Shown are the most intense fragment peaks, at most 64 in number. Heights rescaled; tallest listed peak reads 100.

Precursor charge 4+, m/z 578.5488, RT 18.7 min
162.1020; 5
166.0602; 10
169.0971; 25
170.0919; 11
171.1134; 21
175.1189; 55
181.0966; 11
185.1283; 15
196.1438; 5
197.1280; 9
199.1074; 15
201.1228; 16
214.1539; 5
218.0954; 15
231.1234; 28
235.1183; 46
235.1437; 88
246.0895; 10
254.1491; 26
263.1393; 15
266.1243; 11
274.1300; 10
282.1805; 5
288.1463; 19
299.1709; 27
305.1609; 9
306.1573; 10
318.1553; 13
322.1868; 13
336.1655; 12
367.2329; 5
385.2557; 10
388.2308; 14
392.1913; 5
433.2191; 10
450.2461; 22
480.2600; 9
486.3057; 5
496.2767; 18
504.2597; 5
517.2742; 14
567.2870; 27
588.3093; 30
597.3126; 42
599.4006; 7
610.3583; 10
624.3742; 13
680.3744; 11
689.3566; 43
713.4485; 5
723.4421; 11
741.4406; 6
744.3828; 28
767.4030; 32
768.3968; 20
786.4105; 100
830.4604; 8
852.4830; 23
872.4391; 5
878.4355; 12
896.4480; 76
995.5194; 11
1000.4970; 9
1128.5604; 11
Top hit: TPHPALTEAKHQQQFFQFR (99%)
PTMs: none; Molecular formula: C106H155N31O28; Theoretical neutral mass: 2310.1658 Da; Share of listed intensity explained: 24%; Bond coverage: 12 of 18; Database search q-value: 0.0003; Observed mass: 2310.166 Da; Order not shown by the fragments: T1-P2, L6-H11
Peak assignments: 171.1134: a2 | 175.1189: y1 | 181.0966: b2-18 | 199.1074: b2 | 282.1805: int. PAL | 305.1609: y2-17 | 306.1573: int. HPA | 318.1553: b3-18 | 322.1868: y2 | 336.1655: b3 | 433.2191: b4 | 450.2461: y3 | 504.2597: b5 | 597.3126: y4 | 744.3828: y5 | 872.4391: y6 | 1000.4970: y7 | 1128.5604: y8

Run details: Protease for the digest: trypsin. Which fragmentation method? HCD.